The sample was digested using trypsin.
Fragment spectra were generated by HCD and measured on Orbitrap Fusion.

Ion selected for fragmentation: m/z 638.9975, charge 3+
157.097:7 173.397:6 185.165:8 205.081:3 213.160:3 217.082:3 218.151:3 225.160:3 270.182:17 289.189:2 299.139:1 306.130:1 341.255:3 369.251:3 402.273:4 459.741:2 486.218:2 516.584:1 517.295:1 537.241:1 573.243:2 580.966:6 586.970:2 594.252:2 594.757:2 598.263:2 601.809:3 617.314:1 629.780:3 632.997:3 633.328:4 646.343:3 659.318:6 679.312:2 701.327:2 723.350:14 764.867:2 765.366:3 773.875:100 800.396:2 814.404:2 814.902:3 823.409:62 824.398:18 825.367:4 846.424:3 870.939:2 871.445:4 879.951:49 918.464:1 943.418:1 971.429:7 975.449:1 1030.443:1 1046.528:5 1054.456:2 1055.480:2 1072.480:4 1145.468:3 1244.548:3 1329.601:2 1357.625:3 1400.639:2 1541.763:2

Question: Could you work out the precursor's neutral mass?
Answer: It comes to 1913.971 Da, via (m/z − 1.00728) × 3.

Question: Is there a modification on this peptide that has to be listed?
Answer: No reportable modification.

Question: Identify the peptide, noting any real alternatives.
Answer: {"GVLVTQDRAEAEEDLAAK": 0.99}

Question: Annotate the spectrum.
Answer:
773.875 y14++
823.409 y15++
879.951 y16++
270.182 b3
723.350 y13++
185.165 internal VL-CO
157.097 b2
659.318 y12++
633.328 p-NH3+++
871.445 y16-NH3++
402.273 y4
218.151 y2
846.424 y8
213.160 internal VL
632.997 p-H2O+++
814.902 y15-NH3++
765.366 y14-NH3++
369.251 b4
601.809 y11++
341.255 a4
646.343 y6
764.867 y14-H2O++
814.404 y15-H2O++
289.189 y3
586.970 y16+++
870.939 y16-H2O++
517.295 y5